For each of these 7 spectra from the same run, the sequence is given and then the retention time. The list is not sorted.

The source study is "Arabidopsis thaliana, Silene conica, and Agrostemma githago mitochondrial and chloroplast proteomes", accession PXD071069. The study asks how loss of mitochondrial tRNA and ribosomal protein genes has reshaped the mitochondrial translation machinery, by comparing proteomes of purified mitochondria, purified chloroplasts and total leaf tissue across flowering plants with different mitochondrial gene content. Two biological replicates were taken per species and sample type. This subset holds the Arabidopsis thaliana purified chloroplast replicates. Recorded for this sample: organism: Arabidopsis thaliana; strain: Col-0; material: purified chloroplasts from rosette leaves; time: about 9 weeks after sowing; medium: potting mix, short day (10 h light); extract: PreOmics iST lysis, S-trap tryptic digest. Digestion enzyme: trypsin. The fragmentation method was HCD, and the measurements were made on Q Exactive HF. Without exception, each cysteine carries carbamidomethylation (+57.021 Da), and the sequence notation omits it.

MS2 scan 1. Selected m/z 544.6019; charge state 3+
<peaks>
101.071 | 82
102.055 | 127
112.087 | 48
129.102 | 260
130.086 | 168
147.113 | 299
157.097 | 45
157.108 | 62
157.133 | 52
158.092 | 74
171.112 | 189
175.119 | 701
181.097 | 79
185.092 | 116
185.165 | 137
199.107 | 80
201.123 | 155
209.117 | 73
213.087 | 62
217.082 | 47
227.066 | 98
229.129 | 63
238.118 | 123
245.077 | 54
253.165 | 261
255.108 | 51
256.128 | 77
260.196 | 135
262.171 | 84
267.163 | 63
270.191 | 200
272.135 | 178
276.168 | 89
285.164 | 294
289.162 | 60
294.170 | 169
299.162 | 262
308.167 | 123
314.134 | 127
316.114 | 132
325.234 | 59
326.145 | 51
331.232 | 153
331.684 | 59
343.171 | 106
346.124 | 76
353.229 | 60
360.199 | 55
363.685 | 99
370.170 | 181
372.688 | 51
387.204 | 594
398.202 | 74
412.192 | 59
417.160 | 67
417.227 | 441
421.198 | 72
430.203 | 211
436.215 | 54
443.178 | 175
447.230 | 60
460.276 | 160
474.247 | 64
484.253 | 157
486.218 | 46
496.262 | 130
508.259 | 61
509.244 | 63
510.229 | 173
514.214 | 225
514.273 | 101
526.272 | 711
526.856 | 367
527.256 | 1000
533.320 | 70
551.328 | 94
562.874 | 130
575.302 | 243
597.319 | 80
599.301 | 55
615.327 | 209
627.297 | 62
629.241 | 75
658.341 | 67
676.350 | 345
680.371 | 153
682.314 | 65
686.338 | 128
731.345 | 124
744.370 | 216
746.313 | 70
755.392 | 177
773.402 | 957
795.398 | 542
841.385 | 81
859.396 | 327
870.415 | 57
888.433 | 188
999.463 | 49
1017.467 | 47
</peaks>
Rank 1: IRM(ox)PTEDPTDEALK 0.99
Fragment assignments: 102.055 [imm(E)], 112.087 [imm(R-NH3)], 129.102 [y1-H2O], 130.086 [y1-NH3], 147.113 [y1], 171.112 [int PT-CO], 181.097 [int PT-H2O], 185.092 [int DP-CO], 199.107 [int PT], 209.117 [b3++], 213.087 [int DP], 217.082 [int TD], 227.066 [int ED-H2O], 245.077 [int ED], 253.165 [b2-NH3], 260.196 [y2], 270.191 [b2], 299.162 [b5-H2O++], 308.167 [b5++], 314.134 [int DPT], 316.114 [int DEA], 331.232 [y3], 346.124 [int TED], 353.229 [b3-CH4SO], 363.685 [b6-H2O++], 372.688 [b6++], 387.204 [y7++], 417.160 [int TDEA], 417.227 [b3], 421.198 [b7-H2O++], 430.203 [b7++], 443.178 [int PTED], 460.276 [y4], 509.244 [y9++], 514.214 [int PTDEA], 551.328 [b5-CH4SO], 575.302 [y5], 597.319 [b5-H2O], 615.327 [b5], 627.297 [int PTDEAL], 658.341 [y6-H2O], 676.350 [y6], 680.371 [b6-CH4SO], 744.370 [b6], 755.392 [y7-H2O], 773.402 [y7], 795.398 [b7-CH4SO], 841.385 [b7-H2O], 859.396 [b7], 870.415 [y8-H2O], 888.433 [y8], 999.463 [y9-H2O], 1017.467 [y9]
Elution time: 36.9 minutes

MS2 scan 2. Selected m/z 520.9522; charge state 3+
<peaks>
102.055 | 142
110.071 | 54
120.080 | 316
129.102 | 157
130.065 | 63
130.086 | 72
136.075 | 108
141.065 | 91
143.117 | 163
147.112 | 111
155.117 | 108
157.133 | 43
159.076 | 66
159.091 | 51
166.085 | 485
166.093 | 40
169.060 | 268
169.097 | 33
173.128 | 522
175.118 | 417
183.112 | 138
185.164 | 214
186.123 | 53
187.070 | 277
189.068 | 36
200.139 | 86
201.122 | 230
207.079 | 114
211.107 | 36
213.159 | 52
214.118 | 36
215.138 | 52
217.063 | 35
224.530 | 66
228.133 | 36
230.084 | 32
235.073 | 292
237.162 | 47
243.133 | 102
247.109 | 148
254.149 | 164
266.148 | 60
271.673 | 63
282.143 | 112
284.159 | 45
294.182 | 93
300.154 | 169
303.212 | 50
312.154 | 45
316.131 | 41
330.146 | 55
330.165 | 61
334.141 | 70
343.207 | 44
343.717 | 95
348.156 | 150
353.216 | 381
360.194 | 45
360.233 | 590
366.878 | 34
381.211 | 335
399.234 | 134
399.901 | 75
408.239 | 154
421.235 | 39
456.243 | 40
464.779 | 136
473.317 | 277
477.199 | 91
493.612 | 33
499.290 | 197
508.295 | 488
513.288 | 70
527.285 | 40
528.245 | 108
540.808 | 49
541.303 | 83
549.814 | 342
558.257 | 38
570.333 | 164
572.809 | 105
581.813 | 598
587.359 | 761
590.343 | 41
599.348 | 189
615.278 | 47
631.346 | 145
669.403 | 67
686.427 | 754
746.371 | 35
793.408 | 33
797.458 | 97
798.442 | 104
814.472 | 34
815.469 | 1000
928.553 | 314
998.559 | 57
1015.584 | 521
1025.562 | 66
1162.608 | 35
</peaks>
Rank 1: EGLVM(ox)SLEVNIGKR 0.99
Fragment assignments: 102.055 [a1], 159.076 [a2], 169.060 [b2-H2O], 173.128 [int SL-CO], 175.118 [y1], 183.112 [int SL-H2O], 185.164 [int LV-CO], 186.123 [int GK], 187.070 [b2], 200.139 [int NI-CO], 201.122 [int SL], 207.079 [int M(ox)S-CO], 213.159 [int LV], 214.118 [int VN], 215.138 [int LE-CO], 217.063 [int M(ox)S-H2O], 228.133 [int NI], 235.073 [int M(ox)S], 237.162 [y4++], 243.133 [int LE], 247.109 [int VM(ox)], 282.143 [b3-H2O], 294.182 [y5++], 300.154 [b3], 303.212 [y2], 312.154 [int SLE-H2O], 316.131 [int VM(ox)S-H2O], 330.146 [int M(ox)SL-H2O], 330.165 [int SLE], 334.141 [int VM(ox)S], 343.207 [y3-NH3], 343.717 [y6++], 348.156 [int M(ox)SL], 360.194 [int LVM(ox)], 360.233 [y3], 381.211 [b4-H2O], 399.234 [y7-H2O++], 408.239 [y7++], 421.235 [y11+++], 456.243 [int LEVN], 464.779 [y8++], 473.317 [y4], 477.199 [int M(ox)SLE], 499.290 [y9-H2O++], 508.295 [y9++], 528.245 [b5-H2O], 549.814 [y10-CH4SO++], 570.333 [y5-NH3], 572.809 [y10-H2O++], 581.813 [y10++], 587.359 [y5], 599.348 [y11-CH4SO++], 615.278 [b6-H2O], 631.346 [y11++], 669.403 [y6-NH3], 686.427 [y6], 746.371 [b7], 797.458 [y7-H2O], 798.442 [y7-NH3], 815.469 [y7], 928.553 [y8], 998.559 [y9-NH3], 1015.584 [y9], 1162.608 [y10]
Elution time: 99.2 minutes

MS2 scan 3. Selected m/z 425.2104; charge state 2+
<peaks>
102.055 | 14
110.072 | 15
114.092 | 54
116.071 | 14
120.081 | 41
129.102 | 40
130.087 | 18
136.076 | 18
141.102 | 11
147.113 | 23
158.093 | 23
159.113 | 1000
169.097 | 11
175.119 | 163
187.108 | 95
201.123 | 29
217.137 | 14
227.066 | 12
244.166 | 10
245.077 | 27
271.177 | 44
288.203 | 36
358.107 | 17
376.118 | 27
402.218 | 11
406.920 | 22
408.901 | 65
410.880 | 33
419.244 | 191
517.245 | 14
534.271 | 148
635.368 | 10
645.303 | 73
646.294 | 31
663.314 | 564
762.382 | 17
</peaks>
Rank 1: SVEDMLR 0.99
Fragment assignments: 102.055 [imm(E)], 158.093 [y1-NH3], 159.113 [a2], 169.097 [b2-H2O], 175.119 [y1], 187.108 [b2], 227.066 [int ED-H2O], 245.077 [int ED], 271.177 [y2-NH3], 288.203 [y2], 358.107 [int EDM-H2O], 376.118 [int EDM], 402.218 [y3-NH3], 419.244 [y3], 517.245 [y4-NH3], 534.271 [y4], 645.303 [y5-H2O], 663.314 [y5], 762.382 [y6]
Elution time: 46.9 minutes

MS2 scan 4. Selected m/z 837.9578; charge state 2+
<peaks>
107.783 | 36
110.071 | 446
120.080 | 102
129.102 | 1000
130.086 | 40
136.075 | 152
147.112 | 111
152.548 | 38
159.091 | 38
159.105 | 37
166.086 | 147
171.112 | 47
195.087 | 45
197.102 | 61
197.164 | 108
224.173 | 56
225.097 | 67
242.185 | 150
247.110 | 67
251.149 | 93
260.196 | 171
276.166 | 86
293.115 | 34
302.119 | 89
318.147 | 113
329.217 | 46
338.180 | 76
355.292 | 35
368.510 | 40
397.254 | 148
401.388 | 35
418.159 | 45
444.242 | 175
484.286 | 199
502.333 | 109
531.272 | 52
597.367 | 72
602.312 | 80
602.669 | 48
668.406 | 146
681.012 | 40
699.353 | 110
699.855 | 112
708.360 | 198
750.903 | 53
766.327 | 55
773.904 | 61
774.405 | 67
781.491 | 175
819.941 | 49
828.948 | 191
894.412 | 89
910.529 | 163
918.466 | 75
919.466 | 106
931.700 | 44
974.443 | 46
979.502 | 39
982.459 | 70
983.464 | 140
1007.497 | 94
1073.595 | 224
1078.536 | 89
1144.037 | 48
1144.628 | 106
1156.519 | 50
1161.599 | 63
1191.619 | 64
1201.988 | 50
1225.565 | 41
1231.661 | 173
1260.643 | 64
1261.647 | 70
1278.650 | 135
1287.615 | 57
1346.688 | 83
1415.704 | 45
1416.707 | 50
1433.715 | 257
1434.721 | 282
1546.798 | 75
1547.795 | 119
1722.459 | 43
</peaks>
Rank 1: KLSDSAYEIALSHIK 0.99
Fragment assignments: 110.071 [imm(H)], 129.102 [y1-H2O], 130.086 [y1-NH3], 136.075 [imm(Y)], 147.112 [y1], 197.102 [int SH-CO], 224.173 [b2-H2O], 225.097 [int SH], 242.185 [b2], 251.149 [int HI], 260.196 [y2], 329.217 [b3], 338.180 [int LSH], 397.254 [y3], 444.242 [b4], 484.286 [y4], 531.272 [b5], 597.367 [y5], 602.312 [b6], 668.406 [y6], 699.353 [b13-H2O++], 699.855 [b13-H2O++ 13C], 708.360 [b13++], 773.904 [y14++], 774.405 [y14++ 13C], 781.491 [y7], 828.948 [parent-H2O++], 894.412 [b8], 910.529 [y8], 979.502 [a9], 1007.497 [b9], 1073.595 [y9], 1078.536 [b10], 1144.628 [y10], 1191.619 [b11], 1231.661 [y11], 1260.643 [b12-H2O], 1261.647 [b12-H2O 13C], 1278.650 [b12], 1346.688 [y12], 1415.704 [b13], 1416.707 [b13 13C], 1433.715 [y13], 1434.721 [y13 13C], 1546.798 [y14], 1547.795 [y14 13C]
Elution time: 103.4 minutes

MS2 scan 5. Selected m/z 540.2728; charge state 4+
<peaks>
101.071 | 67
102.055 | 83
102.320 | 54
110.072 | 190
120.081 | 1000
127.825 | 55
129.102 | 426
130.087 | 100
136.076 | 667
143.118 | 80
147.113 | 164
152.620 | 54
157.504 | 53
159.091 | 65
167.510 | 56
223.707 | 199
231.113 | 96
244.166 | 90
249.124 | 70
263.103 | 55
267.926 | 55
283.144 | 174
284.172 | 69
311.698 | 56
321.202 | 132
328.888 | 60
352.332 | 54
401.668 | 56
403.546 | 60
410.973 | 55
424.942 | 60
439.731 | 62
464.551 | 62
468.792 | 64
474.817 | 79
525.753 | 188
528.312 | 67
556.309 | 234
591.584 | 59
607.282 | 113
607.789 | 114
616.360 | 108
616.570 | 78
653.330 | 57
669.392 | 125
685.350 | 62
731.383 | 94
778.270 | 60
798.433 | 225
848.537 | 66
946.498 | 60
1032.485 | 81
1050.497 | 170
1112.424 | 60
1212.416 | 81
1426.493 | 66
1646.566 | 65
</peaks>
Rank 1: LGAKDAIEFYGDFDGKFHK 0.99
Fragment assignments: 102.055 [imm(E)], 110.072 [imm(H)], 120.081 [imm(F)], 129.102 [y1-H2O], 130.087 [y1-NH3], 136.076 [imm(Y)], 143.118 [a2], 147.113 [y1], 263.103 [int DF], 284.172 [y2], 439.731 [y7++], 525.753 [y9++], 528.312 [a6], 556.309 [b6], 607.282 [y10++], 607.789 [y10++ 13C], 616.360 [y5], 669.392 [b7], 731.383 [y6], 798.433 [b8], 1032.485 [y9-H2O], 1050.497 [y9]
Elution time: 130.7 minutes

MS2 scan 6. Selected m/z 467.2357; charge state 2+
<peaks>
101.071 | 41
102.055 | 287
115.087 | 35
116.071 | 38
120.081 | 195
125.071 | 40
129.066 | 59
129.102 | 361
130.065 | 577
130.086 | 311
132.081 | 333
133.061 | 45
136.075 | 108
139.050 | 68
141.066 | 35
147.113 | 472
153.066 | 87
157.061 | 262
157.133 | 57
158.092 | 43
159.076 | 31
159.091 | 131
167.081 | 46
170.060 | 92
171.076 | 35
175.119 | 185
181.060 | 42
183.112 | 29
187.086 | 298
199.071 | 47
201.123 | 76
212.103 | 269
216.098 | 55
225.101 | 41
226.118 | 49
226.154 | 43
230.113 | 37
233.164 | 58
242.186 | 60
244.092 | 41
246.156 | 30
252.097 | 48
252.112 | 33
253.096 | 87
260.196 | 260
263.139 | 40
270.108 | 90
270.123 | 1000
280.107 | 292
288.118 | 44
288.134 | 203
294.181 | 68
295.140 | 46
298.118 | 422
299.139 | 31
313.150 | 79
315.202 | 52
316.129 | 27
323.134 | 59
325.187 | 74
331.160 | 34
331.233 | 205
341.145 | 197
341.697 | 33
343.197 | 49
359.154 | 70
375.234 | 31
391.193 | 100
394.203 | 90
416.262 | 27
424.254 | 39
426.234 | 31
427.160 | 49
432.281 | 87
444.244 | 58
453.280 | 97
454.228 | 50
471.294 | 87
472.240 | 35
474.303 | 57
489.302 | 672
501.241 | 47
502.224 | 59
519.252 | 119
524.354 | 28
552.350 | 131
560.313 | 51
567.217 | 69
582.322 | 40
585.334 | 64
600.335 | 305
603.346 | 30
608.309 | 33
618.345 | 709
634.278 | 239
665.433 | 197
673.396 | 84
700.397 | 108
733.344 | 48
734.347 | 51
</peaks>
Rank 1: EWEGTALK 0.99
Fragment assignments: 102.055 [a1], 129.102 [y1-H2O], 130.086 [y1-NH3], 147.113 [y1], 159.091 [imm(W)], 212.103 [int GTA-H2O], 230.113 [int GTA], 242.186 [y2-H2O], 260.196 [y2], 270.108 [int EGT-H2O], 288.118 [int EGT], 288.134 [a2], 298.118 [b2-H2O], 316.129 [b2], 331.233 [y3], 343.197 [int GTAL], 359.154 [int EGTA], 394.203 [y7-NH3++], 427.160 [b3-H2O], 432.281 [y4], 471.294 [y5-H2O], 489.302 [y5], 600.335 [y6-H2O], 618.345 [y6]
Likely co-fragmented peptide: KPQVVLVDQSER (3+, m/z 466.59): 175.119 [y1], 226.154 [b2], 391.193 [y3], 453.280 [b4], 519.252 [y4], 552.350 [b5], 634.278 [y5], 665.433 [b6], 733.344 [y6]
Elution time: 36.5 minutes

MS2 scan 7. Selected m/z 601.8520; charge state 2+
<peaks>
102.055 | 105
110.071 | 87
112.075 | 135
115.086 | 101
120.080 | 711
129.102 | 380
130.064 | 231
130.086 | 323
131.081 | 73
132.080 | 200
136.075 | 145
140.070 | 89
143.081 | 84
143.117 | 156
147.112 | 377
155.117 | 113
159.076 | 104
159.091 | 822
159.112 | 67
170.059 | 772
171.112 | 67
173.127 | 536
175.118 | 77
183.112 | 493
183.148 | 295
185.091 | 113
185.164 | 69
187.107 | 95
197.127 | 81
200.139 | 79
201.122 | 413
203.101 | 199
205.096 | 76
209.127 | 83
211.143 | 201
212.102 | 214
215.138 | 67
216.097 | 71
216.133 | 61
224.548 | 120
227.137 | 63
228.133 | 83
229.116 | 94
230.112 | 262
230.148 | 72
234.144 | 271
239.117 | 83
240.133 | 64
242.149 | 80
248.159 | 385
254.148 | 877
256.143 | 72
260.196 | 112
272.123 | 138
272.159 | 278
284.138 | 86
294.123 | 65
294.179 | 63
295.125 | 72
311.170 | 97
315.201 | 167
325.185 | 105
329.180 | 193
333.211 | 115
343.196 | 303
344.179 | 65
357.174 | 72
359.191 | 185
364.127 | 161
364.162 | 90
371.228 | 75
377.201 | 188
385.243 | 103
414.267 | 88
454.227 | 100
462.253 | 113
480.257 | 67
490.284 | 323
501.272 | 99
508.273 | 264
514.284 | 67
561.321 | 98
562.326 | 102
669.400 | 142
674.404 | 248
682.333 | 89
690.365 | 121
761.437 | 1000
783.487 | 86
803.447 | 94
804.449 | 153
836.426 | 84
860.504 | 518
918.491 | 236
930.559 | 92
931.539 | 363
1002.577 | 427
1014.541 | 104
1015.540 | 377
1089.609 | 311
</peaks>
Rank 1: LSAAVSAILETK 0.99
Fragment assignments: 102.055 [imm(E)], 129.102 [y1-H2O], 130.086 [y1-NH3], 147.112 [y1], 173.127 [a2], 183.112 [b2-H2O], 201.122 [b2], 212.102 [int SAA-H2O], 230.112 [int SAA], 230.148 [y2-H2O], 242.149 [int AAV], 248.159 [y2], 254.148 [b3-H2O], 272.159 [b3], 315.201 [a4], 325.185 [b4-H2O], 329.180 [int SAAV], 343.196 [b4], 344.179 [int LET], 359.191 [y3-H2O], 371.228 [int VSAI], 377.201 [y3], 385.243 [int SAIL], 490.284 [y4], 674.404 [y6], 761.437 [y7], 860.504 [y8], 931.539 [y9], 1002.577 [y10], 1089.609 [y11]
Likely co-fragmented peptide: WPNLEVEVSK (2+, m/z 600.82): 234.144 [y2], 284.138 [b2], 333.211 [y3], 462.253 [y4], 561.321 [y5], 690.365 [y6], 803.447 [y7], 1014.541 [y9]
Elution time: 95.1 minutes